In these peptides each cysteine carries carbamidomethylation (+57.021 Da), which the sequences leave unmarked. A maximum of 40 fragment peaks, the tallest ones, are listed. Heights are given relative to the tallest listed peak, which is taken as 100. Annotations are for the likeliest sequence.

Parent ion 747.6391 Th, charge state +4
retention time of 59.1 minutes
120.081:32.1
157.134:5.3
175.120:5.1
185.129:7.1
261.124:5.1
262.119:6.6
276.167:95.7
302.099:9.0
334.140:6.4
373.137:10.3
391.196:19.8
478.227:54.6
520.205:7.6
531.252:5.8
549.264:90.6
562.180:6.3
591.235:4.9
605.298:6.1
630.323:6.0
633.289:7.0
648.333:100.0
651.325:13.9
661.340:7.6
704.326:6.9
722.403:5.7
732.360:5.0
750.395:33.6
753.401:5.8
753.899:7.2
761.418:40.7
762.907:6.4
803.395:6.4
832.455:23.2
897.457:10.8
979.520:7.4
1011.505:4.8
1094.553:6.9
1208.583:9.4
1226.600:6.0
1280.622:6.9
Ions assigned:
* 120.081 = immonium F
* 157.134 = internal-LA-CO
* 175.120 = y1
* 185.129 = internal-LA
* 261.124 = internal-PY
* 262.119 = internal-FN
* 276.167 = y2
* 302.099 = internal-GED
* 334.140 = internal-DFA
* 373.137 = internal-AGED
* 391.196 = y3
* 478.227 = y4
* 531.252 = y5-H2O
* 549.264 = y5
* 630.323 = y6-H2O
* 648.333 = y6
* 651.325 = b5
* 661.340 = b12-H2O 2+
* 722.403 = a6
* 750.395 = b6
* 753.401 = b14-H2O 2+
* 753.899 = b14-NH3 2+
* 761.418 = y7
* 832.455 = y8
* 897.457 = b7
* 979.520 = y9
* 1011.505 = b8
* 1094.553 = y10
* 1208.583 = b11-H2O
* 1226.600 = b11
* 1280.622 = y12
Possible identities:
  RFSPYVFNGGTILAIAGEDFAIVASDTR [confident]
Mods: none
Calculated mass: 2986.5189 Da
Bonds covered: 16 of 27
From protein: Proteasome subunit beta type-1 (PSMB1, P20618)
Taxon: Homo sapiens
Observed mass: 2986.527 Da
Order not fixed by the main ion series: R1-Y5, G9-T11, I12-A16, G17-E18

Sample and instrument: The sample analysed here came from Homo sapiens. Peptide fragmentation: HCD.